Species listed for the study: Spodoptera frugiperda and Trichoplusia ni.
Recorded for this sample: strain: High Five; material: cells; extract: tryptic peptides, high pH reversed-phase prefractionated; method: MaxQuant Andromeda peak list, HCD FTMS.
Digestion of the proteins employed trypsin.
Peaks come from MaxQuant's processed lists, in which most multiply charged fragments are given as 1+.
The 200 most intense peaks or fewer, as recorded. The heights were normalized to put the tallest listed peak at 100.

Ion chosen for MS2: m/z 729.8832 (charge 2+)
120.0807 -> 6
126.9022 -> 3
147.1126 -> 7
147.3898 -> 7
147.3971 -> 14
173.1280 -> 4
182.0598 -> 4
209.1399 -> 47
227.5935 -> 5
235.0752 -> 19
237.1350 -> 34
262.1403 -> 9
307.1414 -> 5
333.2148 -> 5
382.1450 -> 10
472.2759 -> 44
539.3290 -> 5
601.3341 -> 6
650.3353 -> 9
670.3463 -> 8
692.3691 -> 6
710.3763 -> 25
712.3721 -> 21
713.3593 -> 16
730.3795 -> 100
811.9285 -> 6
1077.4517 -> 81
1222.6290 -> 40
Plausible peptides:
1) HVLTYSNATPIDK - high, 90%
Modifications: none; Theoretical neutral mass: 1457.7514 Da; Precursor mass error: +0.3 ppm; Bonds covered: 4 of 12; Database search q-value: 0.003; Source protein: Zinc finger protein 354A-like isoform X5 (LOC113505463, A0A7E5WT49); Taxon: Trichoplusia ni; Neutral mass: 1457.752 Da
Marked peaks: 147.1126 = y1, 262.1403 = y2, 472.2759 = y4, 1222.6290 = y11, 237.1350 = b2, 209.1399 = a2